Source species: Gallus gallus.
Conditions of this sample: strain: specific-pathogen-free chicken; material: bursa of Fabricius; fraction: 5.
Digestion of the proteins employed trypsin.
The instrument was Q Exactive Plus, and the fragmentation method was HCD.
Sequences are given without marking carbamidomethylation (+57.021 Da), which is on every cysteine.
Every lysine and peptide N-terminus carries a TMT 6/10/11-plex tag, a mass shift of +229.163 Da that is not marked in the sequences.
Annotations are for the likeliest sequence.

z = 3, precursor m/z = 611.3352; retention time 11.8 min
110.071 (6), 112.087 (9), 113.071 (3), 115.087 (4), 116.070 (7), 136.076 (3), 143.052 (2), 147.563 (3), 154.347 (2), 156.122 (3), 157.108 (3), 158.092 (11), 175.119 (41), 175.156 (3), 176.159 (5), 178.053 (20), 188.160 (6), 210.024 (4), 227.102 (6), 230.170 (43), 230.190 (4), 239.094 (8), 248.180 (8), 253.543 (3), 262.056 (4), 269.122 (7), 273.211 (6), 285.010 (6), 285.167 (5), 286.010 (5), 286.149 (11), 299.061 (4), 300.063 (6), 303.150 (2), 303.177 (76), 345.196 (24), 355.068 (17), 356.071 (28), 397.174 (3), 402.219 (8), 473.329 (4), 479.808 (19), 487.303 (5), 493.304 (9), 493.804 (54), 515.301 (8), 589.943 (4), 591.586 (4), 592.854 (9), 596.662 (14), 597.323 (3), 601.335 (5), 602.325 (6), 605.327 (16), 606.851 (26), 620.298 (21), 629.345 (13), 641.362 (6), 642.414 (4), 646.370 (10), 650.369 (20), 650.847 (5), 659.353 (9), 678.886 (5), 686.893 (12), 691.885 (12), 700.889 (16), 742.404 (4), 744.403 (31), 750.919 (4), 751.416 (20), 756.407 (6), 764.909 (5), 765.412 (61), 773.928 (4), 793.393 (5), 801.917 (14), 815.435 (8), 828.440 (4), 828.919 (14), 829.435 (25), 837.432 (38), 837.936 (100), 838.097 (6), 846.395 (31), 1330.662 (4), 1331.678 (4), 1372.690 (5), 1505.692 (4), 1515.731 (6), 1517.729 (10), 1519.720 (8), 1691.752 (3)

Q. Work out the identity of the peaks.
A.
R-NH3 immonium: 112.087
y1-H2O: 157.108
y1-NH3: 158.092
y1: 175.119
internal PE: 227.102
intact tag: 230.170
y2-H2O: 285.167
y2-NH3: 286.149
y2: 303.177
b1: 345.196
b2: 402.219
a3: 487.303
b5^2: 493.804
b3: 515.301
y8^2: 602.325
precursor-H2O^3: 605.327
b7^2: 606.851
y5: 620.298
b4: 629.345
b8-H2O^2: 641.362
internal GLNK: 642.414
b8^2: 650.369
y9^2: 659.353
b9-H2O^2: 691.885
b9^2: 700.889
y11^2: 744.403
b10-H2O^2: 756.407
b10^2: 765.412
b11^2: 829.435
y7: 846.395

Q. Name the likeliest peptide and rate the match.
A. DGLNKPESTEQR
Estimated confidence: 0.99
Other possibilities: none found

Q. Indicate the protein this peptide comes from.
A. Actin-related protein 8 (ACTR8, A0A8V1AHY0), residues 128 to 139.

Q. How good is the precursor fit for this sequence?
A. Calculated m/z: 611.3353; error: -0.2 ppm.

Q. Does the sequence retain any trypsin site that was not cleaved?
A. None.